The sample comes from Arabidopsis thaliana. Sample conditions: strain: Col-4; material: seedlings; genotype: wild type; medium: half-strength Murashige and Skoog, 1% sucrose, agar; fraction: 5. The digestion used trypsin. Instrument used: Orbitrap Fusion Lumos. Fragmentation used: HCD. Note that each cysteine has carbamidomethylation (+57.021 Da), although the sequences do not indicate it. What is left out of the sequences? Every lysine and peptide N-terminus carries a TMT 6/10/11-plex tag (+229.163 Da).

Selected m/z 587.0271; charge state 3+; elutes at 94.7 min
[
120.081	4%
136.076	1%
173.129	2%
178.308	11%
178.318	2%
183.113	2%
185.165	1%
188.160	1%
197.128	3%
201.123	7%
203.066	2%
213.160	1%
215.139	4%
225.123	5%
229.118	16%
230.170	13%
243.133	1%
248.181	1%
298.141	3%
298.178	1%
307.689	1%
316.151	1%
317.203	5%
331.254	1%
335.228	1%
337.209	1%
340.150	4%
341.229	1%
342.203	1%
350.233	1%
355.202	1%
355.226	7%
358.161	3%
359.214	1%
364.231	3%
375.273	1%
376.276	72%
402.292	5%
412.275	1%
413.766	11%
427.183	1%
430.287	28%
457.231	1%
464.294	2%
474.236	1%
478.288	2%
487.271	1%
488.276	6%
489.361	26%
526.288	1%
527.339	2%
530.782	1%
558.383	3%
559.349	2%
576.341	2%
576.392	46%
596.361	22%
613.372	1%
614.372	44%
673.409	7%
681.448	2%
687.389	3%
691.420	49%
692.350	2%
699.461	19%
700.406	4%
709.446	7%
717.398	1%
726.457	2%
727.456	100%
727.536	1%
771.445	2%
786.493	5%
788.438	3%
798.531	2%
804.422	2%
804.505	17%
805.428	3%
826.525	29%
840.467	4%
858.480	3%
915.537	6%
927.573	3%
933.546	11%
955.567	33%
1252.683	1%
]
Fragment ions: [(727.456, "b5"), (376.276, "y1"), (691.420, "y4"), (576.392, "y3"), (614.372, "b4"), (955.567, "b7"), (826.525, "b6"), (430.287, "b2"), (489.361, "y2"), (596.361, "b4-H2O"), (699.461, "a5"), (804.505, "y5"), (229.118, "int(VE)"), (230.170, "intact tag"), (933.546, "y6"), (709.446, "b5-H2O"), (673.409, "y4-H2O"), (201.123, "int(SI)"), (915.537, "y6-H2O"), (317.203, "b1"), (225.123, "int(EL-H2O)"), (402.292, "a2"), (786.493, "y5-H2O"), (215.139, "int(EL-CO)"), (340.150, "int(ELD-H2O)"), (927.573, "a7"), (298.141, "int(LDS-H2O)"), (358.161, "int(ELD)"), (558.383, "y3-H2O"), (798.531, "a6"), (203.066, "int(DS)"), (173.129, "int(SI-CO)"), (183.113, "int(SI-H2O)"), (527.339, "b3"), (213.160, "int(IV)"), (457.231, "int(VELD)"), (337.209, "y4-H2O++"), (316.151, "int(LDS)"), (342.203, "int(IVE)"), (526.288, "int(PSIVE)"), (243.133, "int(EL)"), (412.275, "b2-H2O"), (298.178, "int(IPS)"), (185.165, "int(IV-CO)")]
Peptide: SIPSIVELDSLK [99%]
Mods: only the fixed ones
Molecular formula: C74[13C]8H141N15[15N]2O24
Error: +2.9 ppm
Share of listed intensity explained: 85%
Measured neutral mass: 1758.059 Da
Residues the ladder does not order: none